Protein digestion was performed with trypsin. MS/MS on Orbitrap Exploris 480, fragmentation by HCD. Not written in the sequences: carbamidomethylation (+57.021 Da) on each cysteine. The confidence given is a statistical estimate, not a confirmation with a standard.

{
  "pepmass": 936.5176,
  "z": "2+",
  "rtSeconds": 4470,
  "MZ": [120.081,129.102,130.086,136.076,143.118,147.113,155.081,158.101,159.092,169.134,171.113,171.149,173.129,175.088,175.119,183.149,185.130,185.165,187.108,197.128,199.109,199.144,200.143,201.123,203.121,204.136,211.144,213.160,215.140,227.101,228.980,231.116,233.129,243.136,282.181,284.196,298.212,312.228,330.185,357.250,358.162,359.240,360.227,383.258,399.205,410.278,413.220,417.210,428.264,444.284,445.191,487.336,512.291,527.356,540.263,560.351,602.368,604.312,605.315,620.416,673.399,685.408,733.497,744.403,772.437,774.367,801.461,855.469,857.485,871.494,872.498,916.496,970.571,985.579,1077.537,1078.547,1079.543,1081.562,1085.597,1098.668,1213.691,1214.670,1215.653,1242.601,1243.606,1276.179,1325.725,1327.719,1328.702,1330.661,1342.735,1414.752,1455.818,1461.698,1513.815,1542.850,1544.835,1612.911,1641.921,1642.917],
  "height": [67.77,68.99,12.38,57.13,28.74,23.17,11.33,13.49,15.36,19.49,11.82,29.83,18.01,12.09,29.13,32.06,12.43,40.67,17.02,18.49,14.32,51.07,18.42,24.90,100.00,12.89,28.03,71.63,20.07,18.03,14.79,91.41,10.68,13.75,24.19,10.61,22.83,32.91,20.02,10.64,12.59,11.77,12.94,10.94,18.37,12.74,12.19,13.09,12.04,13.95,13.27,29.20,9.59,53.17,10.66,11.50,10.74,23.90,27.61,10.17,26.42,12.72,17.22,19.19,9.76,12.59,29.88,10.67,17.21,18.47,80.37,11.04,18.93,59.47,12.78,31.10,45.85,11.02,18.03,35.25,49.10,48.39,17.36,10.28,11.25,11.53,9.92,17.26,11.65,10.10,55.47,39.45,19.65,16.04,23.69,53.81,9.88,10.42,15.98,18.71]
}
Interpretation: MVVSLEDLLAQADALRK
Est. probability: 0.99
PTMs: none
Calculated mass: 1871.0186 Da
Precursor error: +1.1 ppm
Intensity explained: 37%
Bond coverage: 13 of 16
Order taken from the database: M1-V2, A14-R16
Identified fragments: 129.102: y1-H2O, 130.086: y1-NH3, 147.113: y1, 203.121: a2, 231.116: b2, 298.212: internal LLA, 330.185: b3, 358.162: internal LED, 399.205: b4-H2O, 445.191: internal SLED, 487.336: y4, 512.291: b5-H2O, 602.368: y5, 673.399: y6, 774.367: b7, 801.461: y7, 855.469: y8-NH3, 872.498: y8, 985.579: y9, 1098.668: y10, 1213.691: y11, 1342.735: y12, 1455.818: y13, 1542.850: y14, 1641.921: y15, 1642.917: y15 M+1